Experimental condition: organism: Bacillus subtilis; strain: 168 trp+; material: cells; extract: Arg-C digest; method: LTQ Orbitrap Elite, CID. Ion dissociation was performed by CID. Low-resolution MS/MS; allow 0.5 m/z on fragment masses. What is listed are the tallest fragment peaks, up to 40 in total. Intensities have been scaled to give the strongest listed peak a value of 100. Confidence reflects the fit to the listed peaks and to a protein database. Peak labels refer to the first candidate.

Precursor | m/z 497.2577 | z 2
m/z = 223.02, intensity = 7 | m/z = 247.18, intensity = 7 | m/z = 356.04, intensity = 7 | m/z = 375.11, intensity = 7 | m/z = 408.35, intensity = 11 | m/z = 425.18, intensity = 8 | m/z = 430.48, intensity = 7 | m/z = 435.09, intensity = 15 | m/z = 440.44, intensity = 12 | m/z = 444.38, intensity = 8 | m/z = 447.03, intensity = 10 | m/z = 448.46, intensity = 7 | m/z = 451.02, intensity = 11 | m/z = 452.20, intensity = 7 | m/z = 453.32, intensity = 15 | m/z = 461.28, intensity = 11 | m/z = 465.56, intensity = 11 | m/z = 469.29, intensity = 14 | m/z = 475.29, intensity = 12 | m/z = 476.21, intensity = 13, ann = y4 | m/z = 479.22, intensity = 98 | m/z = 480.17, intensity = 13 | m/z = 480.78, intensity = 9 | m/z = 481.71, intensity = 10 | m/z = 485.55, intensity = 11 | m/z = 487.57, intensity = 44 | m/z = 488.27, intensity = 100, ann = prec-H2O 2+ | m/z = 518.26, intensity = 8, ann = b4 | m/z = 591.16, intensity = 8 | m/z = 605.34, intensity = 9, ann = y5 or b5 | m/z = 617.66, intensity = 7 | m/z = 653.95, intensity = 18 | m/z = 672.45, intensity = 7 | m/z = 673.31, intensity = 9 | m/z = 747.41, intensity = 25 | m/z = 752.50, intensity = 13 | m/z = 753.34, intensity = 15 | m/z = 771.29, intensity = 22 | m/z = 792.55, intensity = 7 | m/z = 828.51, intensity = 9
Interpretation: EMKESKNK
Confidence: 75%
Precursor neutral mass: 992.501 Da